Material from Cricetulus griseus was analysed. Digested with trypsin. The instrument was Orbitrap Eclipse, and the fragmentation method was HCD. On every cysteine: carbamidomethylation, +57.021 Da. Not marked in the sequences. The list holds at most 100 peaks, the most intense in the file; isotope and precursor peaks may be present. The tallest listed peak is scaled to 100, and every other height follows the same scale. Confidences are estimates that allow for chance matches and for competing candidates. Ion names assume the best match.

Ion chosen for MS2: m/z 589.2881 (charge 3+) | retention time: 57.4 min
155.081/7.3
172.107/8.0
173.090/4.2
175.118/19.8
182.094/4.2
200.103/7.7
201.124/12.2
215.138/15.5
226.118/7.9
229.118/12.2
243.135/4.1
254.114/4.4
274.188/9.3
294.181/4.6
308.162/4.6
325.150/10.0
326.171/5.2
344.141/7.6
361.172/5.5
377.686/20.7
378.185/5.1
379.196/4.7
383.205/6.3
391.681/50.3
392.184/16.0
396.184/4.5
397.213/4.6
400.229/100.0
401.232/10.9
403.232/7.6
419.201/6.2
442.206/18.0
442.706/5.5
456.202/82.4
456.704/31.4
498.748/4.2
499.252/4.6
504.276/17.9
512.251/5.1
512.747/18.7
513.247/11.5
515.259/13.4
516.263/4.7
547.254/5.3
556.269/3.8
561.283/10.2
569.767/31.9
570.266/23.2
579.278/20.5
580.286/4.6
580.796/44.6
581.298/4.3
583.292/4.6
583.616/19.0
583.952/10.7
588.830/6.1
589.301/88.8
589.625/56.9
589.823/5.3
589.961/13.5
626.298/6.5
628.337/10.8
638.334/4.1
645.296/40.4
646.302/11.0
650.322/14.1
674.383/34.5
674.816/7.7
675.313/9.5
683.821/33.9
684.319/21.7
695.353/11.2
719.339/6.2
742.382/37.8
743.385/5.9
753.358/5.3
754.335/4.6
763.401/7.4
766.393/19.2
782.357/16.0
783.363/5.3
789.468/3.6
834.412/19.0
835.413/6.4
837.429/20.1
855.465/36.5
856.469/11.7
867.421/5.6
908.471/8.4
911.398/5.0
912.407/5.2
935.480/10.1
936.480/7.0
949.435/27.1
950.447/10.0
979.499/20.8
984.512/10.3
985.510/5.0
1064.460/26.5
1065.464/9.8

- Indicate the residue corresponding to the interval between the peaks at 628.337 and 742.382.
  They sit 114.045 apart, and that matches asparagine (N) (residue mass 114.043).

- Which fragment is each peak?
  175.118 (y(1)) | 215.138 (internal EL-CO) | 226.118 (internal PQ) | 243.135 (internal EL) | 326.171 (internal IDP) | 383.205 (y(3)-NH3) | 391.681 (b(6)^2+) | 392.184 (b(6)^2+ 13C) | 400.229 (y(3)) | 401.232 (internal RFP) | 419.201 (b(3)) | 456.202 (b(7)^2+) | 456.704 (b(7)^2+ 13C) | 512.747 (b(8)^2+) | 513.247 (b(8)^2+ 13C) | 515.259 (y(4)) | 516.263 (y(4) 13C) | 561.283 (y(9)^2+) | 569.767 (b(9)^2+) | 570.266 (b(9)^2+ 13C) | 583.292 (precursor-H2O^3+) | 583.616 (precursor-NH3^3+) | 583.952 (precursor-NH3^3+ 13C) | 628.337 (y(5)) | 645.296 (b(5)) | 646.302 (b(5) 13C) | 674.816 (b(11)-H2O^2+) | 675.313 (b(11)-NH3^2+) | 683.821 (b(11)^2+) | 684.319 (b(11)^2+ 13C) | 742.382 (y(6)) | 743.385 (y(6) 13C) | 782.357 (b(6)) | 783.363 (b(6) 13C) | 855.465 (y(7)) | 856.469 (y(7) 13C) | 911.398 (b(7)) | 912.407 (b(7) 13C) | 984.512 (y(8)) | 985.510 (y(8) 13C)

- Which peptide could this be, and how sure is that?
  DRFPEHELNIDPQR
Est. probability: 99%
Apparently also in the isolation window: LDDCGLTEVR (2+), giving 229.118 (b(2)) | 274.188 (y(2)) | 403.232 (y(3)) | 504.276 (y(4)) | 674.383 (y(6)) | 834.412 (y(7)) | 949.435 (y(8)) | 1064.460 (y(9))